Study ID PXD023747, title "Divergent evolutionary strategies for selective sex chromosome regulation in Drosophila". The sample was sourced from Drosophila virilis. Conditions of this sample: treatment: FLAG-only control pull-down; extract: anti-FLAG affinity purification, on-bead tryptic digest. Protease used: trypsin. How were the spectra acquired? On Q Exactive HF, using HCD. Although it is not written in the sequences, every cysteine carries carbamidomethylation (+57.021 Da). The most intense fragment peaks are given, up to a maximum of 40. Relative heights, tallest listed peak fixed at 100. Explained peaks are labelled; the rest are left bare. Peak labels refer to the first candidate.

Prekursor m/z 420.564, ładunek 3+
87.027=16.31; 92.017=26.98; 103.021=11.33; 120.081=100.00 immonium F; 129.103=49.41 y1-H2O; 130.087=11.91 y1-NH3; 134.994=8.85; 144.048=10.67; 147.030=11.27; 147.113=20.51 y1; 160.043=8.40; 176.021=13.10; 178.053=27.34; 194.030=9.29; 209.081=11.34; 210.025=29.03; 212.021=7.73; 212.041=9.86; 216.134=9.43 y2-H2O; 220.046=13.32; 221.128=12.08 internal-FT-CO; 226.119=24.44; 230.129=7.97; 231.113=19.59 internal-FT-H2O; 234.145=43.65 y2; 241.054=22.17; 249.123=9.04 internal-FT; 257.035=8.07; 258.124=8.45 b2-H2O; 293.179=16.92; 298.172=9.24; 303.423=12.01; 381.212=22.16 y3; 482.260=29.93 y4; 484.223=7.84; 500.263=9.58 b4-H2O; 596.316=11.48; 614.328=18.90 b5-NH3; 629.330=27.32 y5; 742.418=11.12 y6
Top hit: QFNKLFTFSK
Probability correct: 99%
Molecular formula: C61H90N14O15; Calculated mass: 1258.6710 Da; Matched intensity: 55%; Backbone bonds with an ion: 6 of 9; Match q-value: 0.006; Protein match: Exosome complex component 10 homolog (Dvir\GJ23053, B4M173); Observed mass: 1258.670 Da